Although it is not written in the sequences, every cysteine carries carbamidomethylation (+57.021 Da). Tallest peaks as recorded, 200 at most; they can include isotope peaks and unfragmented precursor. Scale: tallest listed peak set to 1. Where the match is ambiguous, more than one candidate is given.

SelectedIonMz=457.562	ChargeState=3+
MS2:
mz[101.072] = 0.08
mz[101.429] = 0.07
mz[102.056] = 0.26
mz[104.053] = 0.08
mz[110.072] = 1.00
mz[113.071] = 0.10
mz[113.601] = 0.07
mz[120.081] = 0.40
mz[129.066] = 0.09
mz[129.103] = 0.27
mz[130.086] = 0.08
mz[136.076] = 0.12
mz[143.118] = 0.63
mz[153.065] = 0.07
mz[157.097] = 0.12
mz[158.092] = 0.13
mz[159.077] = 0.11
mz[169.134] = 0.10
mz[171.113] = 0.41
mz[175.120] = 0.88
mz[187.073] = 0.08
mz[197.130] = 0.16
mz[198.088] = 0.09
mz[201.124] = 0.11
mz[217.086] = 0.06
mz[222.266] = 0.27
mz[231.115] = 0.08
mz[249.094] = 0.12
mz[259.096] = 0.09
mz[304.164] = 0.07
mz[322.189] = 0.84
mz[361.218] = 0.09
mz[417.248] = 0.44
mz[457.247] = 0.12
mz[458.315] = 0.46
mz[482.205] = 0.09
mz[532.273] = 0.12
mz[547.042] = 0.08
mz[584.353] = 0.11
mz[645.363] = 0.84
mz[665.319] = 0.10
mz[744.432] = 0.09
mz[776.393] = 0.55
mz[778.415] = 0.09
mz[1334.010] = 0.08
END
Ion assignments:
mz,ion
175.120,y1 +R
304.164,y2 +E
417.248,y3 +L
532.273,y4 +D
645.363,y5 +L
776.393,y6 +M
171.113,b2 +IG
158.092,y1-NH3
143.118,a2
159.077,internal GT
187.073,internal GE
102.056,imm. E
104.053,imm. M
110.072,imm. H
Peptide call: IGTGEHMLDLER [very strong, 99%]
Modifications: none; Chemical formula: C57H95N17O20S; Calculated mass: 1369.6660 Da; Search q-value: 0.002; Protein match: Signal recognition particle 54 kDa protein (SMACR_05070, A0A8S8ZRL2); Protein positions: 273-284; Species: Sordaria macrospora; Precursor neutral mass: 1369.664 Da; Cleavage: one end was not made by the enzyme; Residues whose order the peaks leave open: I1-G2, T3-H6

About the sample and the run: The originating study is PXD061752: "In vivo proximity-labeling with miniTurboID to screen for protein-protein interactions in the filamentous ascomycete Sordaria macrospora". Organism: Sordaria macrospora. Sample details: material: mycelium, biotin affinity-enriched proteins; medium: Biomalt maize medium. The proteins had been digested by trypsin. Data acquired on Q Exactive HF. Processing: isotope clusters collapsed and converted to charge 1; other peaks left as measured.